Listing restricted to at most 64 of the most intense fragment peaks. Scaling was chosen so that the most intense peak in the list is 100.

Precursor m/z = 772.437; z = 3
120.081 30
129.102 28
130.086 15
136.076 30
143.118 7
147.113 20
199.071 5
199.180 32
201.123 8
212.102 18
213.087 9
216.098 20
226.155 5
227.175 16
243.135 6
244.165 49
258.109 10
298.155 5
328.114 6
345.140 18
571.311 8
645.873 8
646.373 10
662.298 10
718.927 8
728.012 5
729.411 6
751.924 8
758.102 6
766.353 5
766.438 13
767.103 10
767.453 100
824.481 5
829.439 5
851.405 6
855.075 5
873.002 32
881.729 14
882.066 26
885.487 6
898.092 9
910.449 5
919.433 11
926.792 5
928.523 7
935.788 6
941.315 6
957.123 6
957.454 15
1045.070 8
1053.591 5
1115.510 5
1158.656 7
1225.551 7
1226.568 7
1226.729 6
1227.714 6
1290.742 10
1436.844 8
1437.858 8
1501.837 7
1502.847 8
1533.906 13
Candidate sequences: {"LLSQEPNPPIDEVIRTGIVPK": "highly likely, 90%"}
Formula: C104H175N27O32; Calculated mass: 2314.2896 Da; Matched intensity: 56%; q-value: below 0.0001; Protein match: Importin subunit alpha (LOC113500906, A0A7E5WB24); Location: 95-115; Species: Trichoplusia ni; Precursor neutral mass: 2314.289 Da
Annotated peaks: 147.113 y1, 244.165 y2, 1436.844 y13, 718.927 y13^2, 1533.906 y14, 767.453 y14^2, 824.481 y15^2, 873.002 y16^2, 1045.070 y19^2, 227.175 b2, 571.311 b5, 129.102 y1-H2O, 130.086 y1-NH3, 226.155 y2-H2O, 928.523 y17-H2O^2, 199.180 a2, 766.438 p-H2O^3, 201.123 internal LS, 212.102 internal PN, 216.098 internal SQ, 258.109 internal QE, 345.140 internal SQE, 1437.858 y13 isotope

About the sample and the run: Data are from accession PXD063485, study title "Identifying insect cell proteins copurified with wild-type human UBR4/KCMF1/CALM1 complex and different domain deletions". Taxonomy: Trichoplusia ni. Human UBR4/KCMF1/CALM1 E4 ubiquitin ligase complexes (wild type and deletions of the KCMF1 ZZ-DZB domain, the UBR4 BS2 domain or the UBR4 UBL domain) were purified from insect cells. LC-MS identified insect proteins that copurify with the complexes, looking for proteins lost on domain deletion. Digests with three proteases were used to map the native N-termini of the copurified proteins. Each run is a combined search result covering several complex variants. Conditions of this sample: strain: High Five cells; material: purified recombinant human UBR4/KCMF1/CALM1 complex with copurified insect proteins; extract: HisTrap affinity and size-exclusion purification. Digestion enzyme: trypsin. These are HCD spectra acquired on Orbitrap Exploris 480.